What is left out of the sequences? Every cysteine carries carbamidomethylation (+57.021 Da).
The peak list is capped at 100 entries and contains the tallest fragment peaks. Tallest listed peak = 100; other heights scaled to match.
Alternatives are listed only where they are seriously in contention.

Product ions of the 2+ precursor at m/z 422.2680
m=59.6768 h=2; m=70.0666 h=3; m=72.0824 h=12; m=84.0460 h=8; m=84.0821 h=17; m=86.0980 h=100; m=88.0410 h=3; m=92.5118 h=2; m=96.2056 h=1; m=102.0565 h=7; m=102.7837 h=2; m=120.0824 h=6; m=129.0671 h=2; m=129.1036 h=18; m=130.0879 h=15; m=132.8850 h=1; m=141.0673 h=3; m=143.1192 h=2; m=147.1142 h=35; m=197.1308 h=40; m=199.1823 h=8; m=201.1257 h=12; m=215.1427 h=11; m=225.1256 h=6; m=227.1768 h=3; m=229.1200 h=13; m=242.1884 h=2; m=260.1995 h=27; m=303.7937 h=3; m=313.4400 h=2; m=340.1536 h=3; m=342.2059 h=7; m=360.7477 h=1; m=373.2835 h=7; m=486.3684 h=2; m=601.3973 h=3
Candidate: KNN(deam)LILK (85%); KN(deam)NLILK (10%)
The fragments leave the site open.
Precursor error: -1.3 ppm; Intensity explained: 69%; Cleavages seen: 5 of 6; Precursor neutral mass: 842.521 Da
Fragment assignments (first sequence):
84.0821 → immonium K-NH3
86.0980 → immonium L/I
129.1036 → y1-H2O+
130.0879 → y1-NH3+
147.1142 → y1+
199.1823 → internal LI-CO
201.1257 → internal N(deam)L-CO
227.1768 → internal LI
229.1200 → internal N(deam)L
242.1884 → y2-H2O+
260.1995 → y2+
342.2059 → internal N(deam)LI
373.2835 → y3+
486.3684 → y4+
601.3973 → y5+

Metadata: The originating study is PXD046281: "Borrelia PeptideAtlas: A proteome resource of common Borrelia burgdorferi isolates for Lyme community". The sample was obtained from Borreliella burgdorferi.